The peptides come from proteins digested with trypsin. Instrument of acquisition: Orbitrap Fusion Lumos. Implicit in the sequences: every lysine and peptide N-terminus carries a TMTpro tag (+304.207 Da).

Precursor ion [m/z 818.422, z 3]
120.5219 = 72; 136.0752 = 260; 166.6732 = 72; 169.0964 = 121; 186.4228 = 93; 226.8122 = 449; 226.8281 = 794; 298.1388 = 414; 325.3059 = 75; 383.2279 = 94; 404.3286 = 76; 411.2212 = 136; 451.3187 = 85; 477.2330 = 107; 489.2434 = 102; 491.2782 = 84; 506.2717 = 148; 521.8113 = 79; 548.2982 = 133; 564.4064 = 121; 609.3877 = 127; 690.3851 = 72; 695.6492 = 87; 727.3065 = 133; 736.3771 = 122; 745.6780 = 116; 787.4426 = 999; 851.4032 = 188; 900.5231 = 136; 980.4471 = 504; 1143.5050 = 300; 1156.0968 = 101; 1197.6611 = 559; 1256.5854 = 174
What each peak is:
m/z 506.2717: y4
m/z 690.3851: y6 +AL
m/z 787.4426: y7 +P
m/z 900.5231: y8 +I
m/z 1197.6611: y11 +PAE
m/z 491.2782: b2 +GE
m/z 548.2982: b3 +G
m/z 736.3771: b5 +TS
m/z 851.4032: b6 +N(deam)
m/z 980.4471: b7 +E
m/z 1143.5050: b8 +Y
m/z 1256.5854: b9 +L
m/z 489.2434: y4-NH3
m/z 169.0964: internal-PA
m/z 298.1388: internal-PAE
m/z 411.2212: internal-LPAE
m/z 136.0752: imm Y
Rank 1: GEGTSN(deam)EYLPAEIPALPSFR [0.99]
Formula: C104[13C]7H170N24[15N]2O36
Matched intensity: 62%
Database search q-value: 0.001
From protein: AMP nucleosidase (amn, Q6MNL5)
Species: Bdellovibrio bacteriovorus
Neutral mass: 2452.244 Da
Order taken from the database: G1-E2, T4-S5, P10-E12, A15-L16, P17-R20